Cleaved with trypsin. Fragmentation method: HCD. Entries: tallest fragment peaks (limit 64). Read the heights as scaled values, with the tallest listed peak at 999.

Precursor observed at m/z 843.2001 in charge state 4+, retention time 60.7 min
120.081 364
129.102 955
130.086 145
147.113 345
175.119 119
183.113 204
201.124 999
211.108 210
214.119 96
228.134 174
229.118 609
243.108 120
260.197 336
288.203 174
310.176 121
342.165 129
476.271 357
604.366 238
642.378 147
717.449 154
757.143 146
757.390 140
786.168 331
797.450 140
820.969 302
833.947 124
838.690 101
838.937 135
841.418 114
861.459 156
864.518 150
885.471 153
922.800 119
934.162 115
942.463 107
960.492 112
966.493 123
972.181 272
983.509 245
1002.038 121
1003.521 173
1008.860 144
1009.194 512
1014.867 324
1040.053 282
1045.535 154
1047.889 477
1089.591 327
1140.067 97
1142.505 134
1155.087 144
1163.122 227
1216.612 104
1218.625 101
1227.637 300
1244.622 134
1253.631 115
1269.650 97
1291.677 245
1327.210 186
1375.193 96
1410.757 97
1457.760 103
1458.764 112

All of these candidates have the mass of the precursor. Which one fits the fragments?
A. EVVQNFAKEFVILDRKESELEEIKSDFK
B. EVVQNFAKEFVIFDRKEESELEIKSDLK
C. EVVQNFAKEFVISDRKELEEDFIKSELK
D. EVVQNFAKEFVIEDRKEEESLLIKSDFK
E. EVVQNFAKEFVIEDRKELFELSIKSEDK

Choose C, EVVQNFAKEFVISDRKELEEDFIKSELK. In terms of matched b and y ions, the counts are 16 for A, 18 for B, 23 for C, 16 for D and 16 for E.

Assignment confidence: 90%
Explained peaks: 201.124 a_2, 129.102 y_1-H2O, 229.118 b_2, 1047.889 y_26+++, 120.081 imm. F, 476.271 y_4, 147.113 y_1, 260.197 y_2, 786.168 y_26++++, 1089.591 y_18++, 1014.867 y_25+++, 1227.637 y_20++, 1040.053 y_17++, 972.181 y_24+++, 983.509 y_16++, 1291.677 b_11, 604.366 y_5, 1163.122 y_19++, 211.108 b_2-H2O, 1327.210 y_22++, 228.134 VQ internal, 861.459 y_21+++, 717.449 y_6, 1045.535 b_9, 864.518 y_7, 130.086 y_1-NH3, 838.937 prec-NH3++++, 1244.622 b_21-H2O++, 310.176 b_3-H2O, 243.108 QN internal, 922.800 b_23+++, 934.162 y_23+++, 1253.631 b_21++, 1457.760 y_24++, 1218.625 y_20-H2O++, 838.690 prec-H2O++++, 1375.193 b_23-NH3++